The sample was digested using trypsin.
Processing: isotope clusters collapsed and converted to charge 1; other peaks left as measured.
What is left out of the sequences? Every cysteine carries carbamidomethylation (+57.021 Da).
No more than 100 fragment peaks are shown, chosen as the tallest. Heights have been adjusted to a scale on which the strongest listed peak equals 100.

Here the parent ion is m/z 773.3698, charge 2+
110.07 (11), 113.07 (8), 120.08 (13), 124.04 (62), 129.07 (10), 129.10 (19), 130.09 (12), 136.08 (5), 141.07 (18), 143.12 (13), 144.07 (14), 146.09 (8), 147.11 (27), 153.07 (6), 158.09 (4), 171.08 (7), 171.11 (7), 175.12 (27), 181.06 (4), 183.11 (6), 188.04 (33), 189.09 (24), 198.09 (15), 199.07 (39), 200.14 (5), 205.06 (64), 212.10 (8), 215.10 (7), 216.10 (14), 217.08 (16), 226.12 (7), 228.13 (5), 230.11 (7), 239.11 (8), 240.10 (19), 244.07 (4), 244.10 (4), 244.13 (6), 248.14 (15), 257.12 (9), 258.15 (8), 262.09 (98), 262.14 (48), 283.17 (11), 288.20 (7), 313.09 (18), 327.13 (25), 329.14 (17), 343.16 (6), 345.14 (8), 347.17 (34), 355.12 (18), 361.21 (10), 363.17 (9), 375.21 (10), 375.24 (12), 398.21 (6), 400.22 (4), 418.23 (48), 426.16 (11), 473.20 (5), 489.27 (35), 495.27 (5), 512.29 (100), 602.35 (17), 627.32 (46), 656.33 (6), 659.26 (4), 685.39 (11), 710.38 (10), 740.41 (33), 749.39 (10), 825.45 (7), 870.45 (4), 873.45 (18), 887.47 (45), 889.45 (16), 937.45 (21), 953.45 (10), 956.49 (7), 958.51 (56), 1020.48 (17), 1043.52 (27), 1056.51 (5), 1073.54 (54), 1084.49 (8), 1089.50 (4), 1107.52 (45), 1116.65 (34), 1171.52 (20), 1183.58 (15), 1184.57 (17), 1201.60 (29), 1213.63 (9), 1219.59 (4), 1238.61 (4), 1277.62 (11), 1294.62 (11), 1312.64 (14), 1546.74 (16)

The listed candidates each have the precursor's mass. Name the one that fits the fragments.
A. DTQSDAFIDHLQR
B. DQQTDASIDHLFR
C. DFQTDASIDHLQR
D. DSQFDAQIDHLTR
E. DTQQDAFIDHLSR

Answer: E, DTQQDAFIDHLSR. Count of matched b and y ions: 4 for A, 7 for B, 1 for C, 1 for D and 13 for E.

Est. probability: 0.99
Fragment assignments: 110.07 [H immonium]; 120.08 [F immonium]; 158.09 [y1-NH3]; 175.12 [y1]; 189.09 [a2]; 199.07 [b2-H2O]; 217.08 [b2]; 327.13 [b3-H2O]; 345.14 [b3]; 375.24 [y3]; 473.20 [b4]; 495.27 [y4-NH3]; 512.29 [y4]; 627.32 [y5]; 656.33 [y11-H2O²⁺]; 659.26 [b6]; 740.41 [y6]; 870.45 [y7-NH3]; 887.47 [y7]; 958.51 [y8]; 1056.51 [y9-NH3]; 1073.54 [y9]; 1183.58 [y10-H2O]; 1184.57 [y10-NH3]; 1201.60 [y10]; 1312.64 [y11-NH3]